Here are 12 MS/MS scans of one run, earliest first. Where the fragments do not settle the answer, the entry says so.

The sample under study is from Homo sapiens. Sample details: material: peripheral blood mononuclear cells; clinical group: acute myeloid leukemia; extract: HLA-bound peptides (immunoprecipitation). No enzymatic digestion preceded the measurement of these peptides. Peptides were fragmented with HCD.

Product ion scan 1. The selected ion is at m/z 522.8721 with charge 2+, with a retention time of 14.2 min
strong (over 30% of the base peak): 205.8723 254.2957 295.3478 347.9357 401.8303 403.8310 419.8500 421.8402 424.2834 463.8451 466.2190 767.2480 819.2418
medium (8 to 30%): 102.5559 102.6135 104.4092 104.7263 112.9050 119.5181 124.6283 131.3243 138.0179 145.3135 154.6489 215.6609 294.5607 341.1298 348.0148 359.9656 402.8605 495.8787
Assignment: unidentified

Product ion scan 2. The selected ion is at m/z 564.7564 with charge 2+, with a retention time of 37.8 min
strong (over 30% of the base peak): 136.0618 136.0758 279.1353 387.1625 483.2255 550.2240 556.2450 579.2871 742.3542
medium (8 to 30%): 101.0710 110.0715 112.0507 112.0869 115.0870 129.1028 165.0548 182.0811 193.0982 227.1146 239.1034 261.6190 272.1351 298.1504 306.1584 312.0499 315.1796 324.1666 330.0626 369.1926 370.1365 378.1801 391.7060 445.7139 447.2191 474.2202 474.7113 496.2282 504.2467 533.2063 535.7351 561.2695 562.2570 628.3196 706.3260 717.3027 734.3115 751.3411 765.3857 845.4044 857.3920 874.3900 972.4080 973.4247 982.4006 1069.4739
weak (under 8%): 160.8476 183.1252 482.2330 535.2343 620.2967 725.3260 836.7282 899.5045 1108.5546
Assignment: RDDYPSRGY, 99%
Calculated monoisotopic mass: 1127.4996 Da | Share of listed intensity explained: 49% | Backbone bonds with an ion: 8 of 8
Ion assignments: {"imm(R-NH3)": 112.0869, "imm(Y)": 136.0758, "y1": 182.0811, "y2": 239.1034, "b2": 272.1351, "b3-NH3": 370.1365, "y3-NH3": 378.1801, "b3": 387.1625, "b7^2+": 445.7139, "b8^2+": 474.2202, "y4": 482.2330, "b4-NH3": 533.2063, "b4": 550.2240, "precursor-NH3^2+": 556.2450, "y5-H2O": 561.2695, "y5-NH3": 562.2570, "y5": 579.2871, "y6-NH3": 725.3260, "b6": 734.3115, "y6": 742.3542, "y7": 857.3920, "y8": 972.4080}

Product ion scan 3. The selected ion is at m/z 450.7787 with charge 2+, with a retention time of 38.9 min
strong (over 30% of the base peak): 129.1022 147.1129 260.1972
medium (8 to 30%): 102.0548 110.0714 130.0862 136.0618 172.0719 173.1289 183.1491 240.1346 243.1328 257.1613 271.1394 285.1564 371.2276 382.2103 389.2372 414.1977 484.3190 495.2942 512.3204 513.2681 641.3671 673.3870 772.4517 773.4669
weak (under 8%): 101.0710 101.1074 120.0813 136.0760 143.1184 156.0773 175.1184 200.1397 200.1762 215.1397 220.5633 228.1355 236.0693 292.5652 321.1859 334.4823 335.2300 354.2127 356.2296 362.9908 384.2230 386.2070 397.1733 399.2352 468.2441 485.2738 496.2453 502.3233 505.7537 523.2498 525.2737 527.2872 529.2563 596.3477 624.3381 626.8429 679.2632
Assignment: KVGNIEIK, 98%
Calculated monoisotopic mass: 899.5440 Da | Share of listed intensity explained: 64% | Backbone bonds with an ion: 6 of 7
Ion assignments: {"a1": 101.1074, "imm(E)": 102.0548, "y1-H2O": 129.1022, "y1-NH3": 130.0862, "y1": 147.1129, "a2": 200.1762, "y2": 260.1972, "int VGN": 271.1394, "int GNI": 285.1564, "b6^2+": 321.1859, "y3-H2O": 371.2276, "b4-NH3": 382.2103, "int VGNI": 384.2230, "y3": 389.2372, "b4": 399.2352, "int GNIE": 414.1977, "y4-H2O": 484.3190, "b5-NH3": 495.2942, "y4": 502.3233, "b5": 512.3204, "b6-NH3": 624.3381, "b6": 641.3671, "y6": 673.3870, "y7": 772.4517}

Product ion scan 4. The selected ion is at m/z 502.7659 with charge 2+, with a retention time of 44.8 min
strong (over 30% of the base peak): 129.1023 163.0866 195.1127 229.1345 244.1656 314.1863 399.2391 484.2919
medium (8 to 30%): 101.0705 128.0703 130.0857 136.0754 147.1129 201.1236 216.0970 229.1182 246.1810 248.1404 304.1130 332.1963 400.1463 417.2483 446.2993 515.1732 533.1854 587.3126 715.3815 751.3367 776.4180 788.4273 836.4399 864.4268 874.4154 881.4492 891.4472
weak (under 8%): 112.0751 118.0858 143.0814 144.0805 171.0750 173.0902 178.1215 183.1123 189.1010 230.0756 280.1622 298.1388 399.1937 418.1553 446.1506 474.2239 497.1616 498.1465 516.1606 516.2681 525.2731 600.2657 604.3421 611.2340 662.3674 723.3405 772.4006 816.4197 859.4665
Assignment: IDNTDSIVK, 90%
Calculated monoisotopic mass: 1003.5186 Da | Share of listed intensity explained: 19% | Backbone bonds with an ion: 6 of 8
Ion assignments: {"y1-H2O": 129.1023, "y1-NH3": 130.0857, "y1": 147.1129, "a2": 201.1236, "b2": 229.1182, "y2": 246.1810, "y4": 446.2993, "y6": 662.3674, "y7": 776.4180, "y8-NH3": 874.4154, "y8": 891.4472}

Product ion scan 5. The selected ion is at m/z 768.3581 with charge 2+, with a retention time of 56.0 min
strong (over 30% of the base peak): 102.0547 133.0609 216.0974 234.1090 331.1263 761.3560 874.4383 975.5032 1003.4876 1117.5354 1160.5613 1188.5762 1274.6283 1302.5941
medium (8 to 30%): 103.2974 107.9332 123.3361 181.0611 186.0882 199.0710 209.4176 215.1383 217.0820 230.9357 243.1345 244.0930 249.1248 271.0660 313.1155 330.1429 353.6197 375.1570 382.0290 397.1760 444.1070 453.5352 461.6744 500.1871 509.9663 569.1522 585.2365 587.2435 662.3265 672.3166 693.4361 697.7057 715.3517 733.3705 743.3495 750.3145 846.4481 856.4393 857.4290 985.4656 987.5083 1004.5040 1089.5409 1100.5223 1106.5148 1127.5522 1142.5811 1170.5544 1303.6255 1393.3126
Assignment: EFQREALENANTN, 99%
Calculated monoisotopic mass: 1534.7012 Da | Share of listed intensity explained: 56% | Backbone bonds with an ion: 7 of 12
Ion assignments: {"a1": 102.0547, "y1": 133.0609, "int NA": 186.0882, "int LE-CO": 215.1383, "y2-H2O": 216.0974, "y2-NH3": 217.0820, "y2": 234.1090, "int LE": 243.1345, "int EN": 244.0930, "a2": 249.1248, "y3-H2O": 330.1429, "y3-NH3": 331.1263, "b5-H2O": 672.3166, "b6-H2O": 743.3495, "b6": 761.3560, "a7": 846.4481, "b7-H2O": 856.4393, "b7-NH3": 857.4290, "b7": 874.4383, "b8-H2O": 985.4656, "b8": 1003.4876, "a9": 1089.5409, "b9-NH3": 1100.5223, "b9": 1117.5354, "b10-H2O": 1170.5544, "b10": 1188.5762, "b11": 1302.5941}

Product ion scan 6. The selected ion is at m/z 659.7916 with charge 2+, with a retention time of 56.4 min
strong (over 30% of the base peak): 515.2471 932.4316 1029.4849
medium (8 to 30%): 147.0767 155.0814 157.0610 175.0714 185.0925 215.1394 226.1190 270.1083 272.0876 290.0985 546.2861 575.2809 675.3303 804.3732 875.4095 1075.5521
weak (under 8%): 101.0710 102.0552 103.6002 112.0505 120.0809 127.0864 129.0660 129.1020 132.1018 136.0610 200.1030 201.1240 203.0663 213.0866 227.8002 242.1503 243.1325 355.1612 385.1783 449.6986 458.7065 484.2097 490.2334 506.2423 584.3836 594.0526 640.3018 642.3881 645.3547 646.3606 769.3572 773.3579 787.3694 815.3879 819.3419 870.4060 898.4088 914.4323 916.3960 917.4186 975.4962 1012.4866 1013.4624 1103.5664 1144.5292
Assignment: SSDPGAEEREEL, 99%
Calculated monoisotopic mass: 1317.5685 Da | Share of listed intensity explained: 74% | Backbone bonds with an ion: 8 of 11
Ion assignments: {"int GA-CO": 101.0710, "imm(E)": 102.0552, "int PG-CO": 127.0864, "int GA": 129.0660, "y1": 132.1018, "a2": 147.0767, "int PG": 155.0814, "b2-H2O": 157.0610, "b2": 175.0714, "int DP-CO": 185.0925, "int SD": 203.0663, "int DP": 213.0866, "int PGA": 226.1190, "y2-H2O": 243.1325, "int DPG": 270.1083, "b3-H2O": 272.0876, "b3": 290.0985, "int PGAE": 355.1612, "y9-H2O^2+": 506.2423, "y9^2+": 515.2471, "y4": 546.2861, "int PGAEER": 640.3018, "y5": 675.3303, "y6": 804.3732, "y7": 875.4095, "y8": 932.4316, "y9": 1029.4849}

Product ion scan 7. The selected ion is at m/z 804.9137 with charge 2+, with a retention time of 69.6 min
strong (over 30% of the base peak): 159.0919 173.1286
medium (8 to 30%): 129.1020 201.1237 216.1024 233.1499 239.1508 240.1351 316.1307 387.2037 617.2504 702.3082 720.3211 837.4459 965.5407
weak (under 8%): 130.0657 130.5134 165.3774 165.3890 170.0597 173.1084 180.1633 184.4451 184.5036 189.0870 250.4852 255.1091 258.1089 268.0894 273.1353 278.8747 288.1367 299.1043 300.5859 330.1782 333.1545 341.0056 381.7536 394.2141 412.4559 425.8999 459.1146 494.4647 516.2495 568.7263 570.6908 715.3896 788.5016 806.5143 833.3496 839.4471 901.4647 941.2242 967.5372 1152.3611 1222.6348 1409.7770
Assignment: SLWEQKGGSKTSSTI, 90%
Calculated monoisotopic mass: 1607.8155 Da | Share of listed intensity explained: 54% | Backbone bonds with an ion: 6 of 14
Ion assignments: {"imm(W)": 159.0919, "a2": 173.1286, "int TS": 189.0870, "b2": 201.1237, "y2": 233.1499, "int EQ": 258.1089, "int WE-CO": 288.1367, "int WE": 316.1307, "int KGGS": 330.1782, "b3": 387.2037, "b4": 516.2495, "y9": 837.4459, "y10": 965.5407, "y12": 1222.6348}

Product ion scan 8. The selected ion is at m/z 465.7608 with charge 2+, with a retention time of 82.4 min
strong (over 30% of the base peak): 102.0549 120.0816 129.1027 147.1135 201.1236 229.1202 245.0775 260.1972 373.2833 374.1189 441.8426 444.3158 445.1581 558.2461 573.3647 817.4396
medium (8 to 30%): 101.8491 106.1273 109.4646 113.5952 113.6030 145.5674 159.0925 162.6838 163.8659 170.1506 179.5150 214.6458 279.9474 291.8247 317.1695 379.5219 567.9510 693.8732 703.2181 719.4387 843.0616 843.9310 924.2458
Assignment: LDEEALLK, 98%
Calculated monoisotopic mass: 929.5070 Da | Share of listed intensity explained: 54% | Backbone bonds with an ion: 7 of 7
Ion assignments: {"imm(E)": 102.0549, "y1-H2O": 129.1027, "y1": 147.1135, "a2": 201.1236, "b2": 229.1202, "y2": 260.1972, "y3": 373.2833, "int DEE": 374.1189, "y4": 444.3158, "int DEEA": 445.1581, "b5": 558.2461, "y5": 573.3647, "y7": 817.4396}

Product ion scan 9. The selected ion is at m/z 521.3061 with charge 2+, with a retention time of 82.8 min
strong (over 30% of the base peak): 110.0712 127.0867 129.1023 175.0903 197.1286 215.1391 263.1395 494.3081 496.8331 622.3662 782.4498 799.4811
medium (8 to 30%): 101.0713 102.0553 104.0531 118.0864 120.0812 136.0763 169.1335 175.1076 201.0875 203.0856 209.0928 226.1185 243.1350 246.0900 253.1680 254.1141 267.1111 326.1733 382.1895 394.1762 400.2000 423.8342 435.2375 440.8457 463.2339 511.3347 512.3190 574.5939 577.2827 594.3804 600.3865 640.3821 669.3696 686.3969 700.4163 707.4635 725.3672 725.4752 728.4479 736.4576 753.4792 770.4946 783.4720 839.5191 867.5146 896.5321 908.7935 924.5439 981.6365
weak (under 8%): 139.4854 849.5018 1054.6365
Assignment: LERLGAGVAGV, 55%
Ion assignments: {"imm(E)": 102.0553, "y1": 118.0864, "y2": 175.1076, "a2": 215.1391, "b2": 243.1350, "b4-H2O": 494.3081, "b4": 512.3190, "b6-H2O": 622.3662, "b6": 640.3821, "y9-NH3": 782.4498, "y9": 799.4811, "b9-H2O": 849.5018, "b9": 867.5146, "a10": 896.5321, "b10": 924.5439}

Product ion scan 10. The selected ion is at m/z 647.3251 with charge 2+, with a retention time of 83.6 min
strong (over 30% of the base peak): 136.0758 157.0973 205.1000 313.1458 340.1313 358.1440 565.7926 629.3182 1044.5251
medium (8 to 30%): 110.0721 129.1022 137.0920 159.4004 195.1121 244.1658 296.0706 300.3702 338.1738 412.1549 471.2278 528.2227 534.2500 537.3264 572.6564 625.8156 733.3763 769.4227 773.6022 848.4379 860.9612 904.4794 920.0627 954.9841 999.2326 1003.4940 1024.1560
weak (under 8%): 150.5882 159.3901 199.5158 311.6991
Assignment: unidentified

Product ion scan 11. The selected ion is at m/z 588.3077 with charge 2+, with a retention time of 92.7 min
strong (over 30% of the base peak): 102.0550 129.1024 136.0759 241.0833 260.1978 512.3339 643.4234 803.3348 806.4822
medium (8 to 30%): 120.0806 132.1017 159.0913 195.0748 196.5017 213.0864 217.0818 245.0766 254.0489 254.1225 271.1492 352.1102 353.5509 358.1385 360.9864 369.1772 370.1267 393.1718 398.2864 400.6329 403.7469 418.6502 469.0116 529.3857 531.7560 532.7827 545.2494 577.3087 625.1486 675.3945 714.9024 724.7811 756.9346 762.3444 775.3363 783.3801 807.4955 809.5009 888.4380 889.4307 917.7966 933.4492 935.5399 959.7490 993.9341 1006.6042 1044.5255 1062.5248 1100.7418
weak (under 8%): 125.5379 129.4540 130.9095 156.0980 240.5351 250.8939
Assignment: [-17.0265]-QEEYNRIKI, 99%
Calculated monoisotopic mass: 1174.5982 Da | Share of listed intensity explained: 50% | Backbone bonds with an ion: 8 of 8
Ion assignments: {"imm(E)": 102.0550, "y1": 132.1017, "imm(Y)": 136.0759, "a2": 213.0864, "b2": 241.0833, "y2": 260.1978, "b3-H2O": 352.1102, "b3": 370.1267, "b6-H2O^2+": 393.1718, "int RIK": 398.2864, "y6^2+": 403.7469, "int NRIK": 512.3339, "y4": 529.3857, "y8^2+": 532.7827, "y5": 643.4234, "a6": 775.3363, "b6": 803.3348, "y6": 806.4822, "y7": 935.5399, "b8": 1044.5255}

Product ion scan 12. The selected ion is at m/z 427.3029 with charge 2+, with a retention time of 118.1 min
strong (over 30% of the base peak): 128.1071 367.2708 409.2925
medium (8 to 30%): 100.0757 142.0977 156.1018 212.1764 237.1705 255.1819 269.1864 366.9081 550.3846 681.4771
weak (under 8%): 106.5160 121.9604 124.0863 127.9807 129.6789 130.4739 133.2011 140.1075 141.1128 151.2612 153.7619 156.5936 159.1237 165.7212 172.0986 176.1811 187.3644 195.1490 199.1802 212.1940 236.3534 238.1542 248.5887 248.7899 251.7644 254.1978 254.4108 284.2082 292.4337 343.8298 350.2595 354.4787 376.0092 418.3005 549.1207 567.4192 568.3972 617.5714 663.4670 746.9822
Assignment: no peptide assigned